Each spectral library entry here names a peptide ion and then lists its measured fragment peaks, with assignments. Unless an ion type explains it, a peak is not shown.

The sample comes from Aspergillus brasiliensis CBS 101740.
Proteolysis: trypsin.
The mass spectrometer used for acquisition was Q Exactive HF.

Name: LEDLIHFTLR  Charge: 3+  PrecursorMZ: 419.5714
{110.071, 84} <Imm-H>
{120.081, 38} <Imm-F>
{175.119, 48} <y1+>
{215.139, 44} <a2+>
{245.077, 38} <internal ED>
{337.193, 100} <y5++>
{358.161, 39} <b3+>
{393.735, 28} <y6++>
{536.318, 97} <y4+>
{673.376, 100} <y5+>
Estimated probability: 0.99

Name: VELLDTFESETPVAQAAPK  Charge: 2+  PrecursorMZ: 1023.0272
{229.118, 100} <b2+>
{244.166, 58} <y2+>
{342.202, 87} <b3+>
{477.237, 29} <internal LDTF>
{585.336, 30} <y6+>
{781.456, 43} <y8+>
{1098.575, 33} <y11+>
{1099.575, 42} <y11+ M+1>
{1227.611, 41} <y12+>
{1374.688, 34} <y13+>
{1475.737, 30} <y14+>
Estimated probability: 0.99